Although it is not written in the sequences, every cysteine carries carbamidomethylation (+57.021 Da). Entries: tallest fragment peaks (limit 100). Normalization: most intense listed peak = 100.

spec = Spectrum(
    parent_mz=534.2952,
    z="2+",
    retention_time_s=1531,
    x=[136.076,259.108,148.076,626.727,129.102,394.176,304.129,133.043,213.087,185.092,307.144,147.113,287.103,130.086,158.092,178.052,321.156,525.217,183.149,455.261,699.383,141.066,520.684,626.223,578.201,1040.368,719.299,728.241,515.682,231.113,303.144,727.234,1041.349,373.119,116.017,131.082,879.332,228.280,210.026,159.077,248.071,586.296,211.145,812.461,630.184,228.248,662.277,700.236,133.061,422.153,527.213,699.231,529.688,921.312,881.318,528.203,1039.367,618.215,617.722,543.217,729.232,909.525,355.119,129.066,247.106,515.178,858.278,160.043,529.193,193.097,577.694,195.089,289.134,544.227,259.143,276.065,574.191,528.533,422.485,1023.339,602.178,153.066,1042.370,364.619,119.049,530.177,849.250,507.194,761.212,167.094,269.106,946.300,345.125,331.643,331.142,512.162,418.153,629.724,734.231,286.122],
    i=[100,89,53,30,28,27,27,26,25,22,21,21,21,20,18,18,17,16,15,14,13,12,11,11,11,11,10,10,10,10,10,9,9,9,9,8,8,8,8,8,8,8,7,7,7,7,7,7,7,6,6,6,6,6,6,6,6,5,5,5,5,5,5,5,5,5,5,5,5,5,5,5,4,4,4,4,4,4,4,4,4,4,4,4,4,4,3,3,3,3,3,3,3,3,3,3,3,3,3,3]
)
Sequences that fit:
- SAPLLSSHQK	likely, 75%
Precursor neutral mass: 1066.576 Da
Fragment matches: 129.102 y1-H2O; 130.086 y1-NH3; 131.082 a2; 141.066 b2-H2O; 147.113 y1; 159.077 b2; 455.261 y8 2+; 586.296 y5; 699.383 y6; 812.461 y7; 909.525 y8

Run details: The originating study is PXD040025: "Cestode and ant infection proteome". The sample originates from Temnothorax nylanderi. Digestion protease: trypsin. Spectra were acquired by HCD fragmentation; the instrument was Q Exactive HF.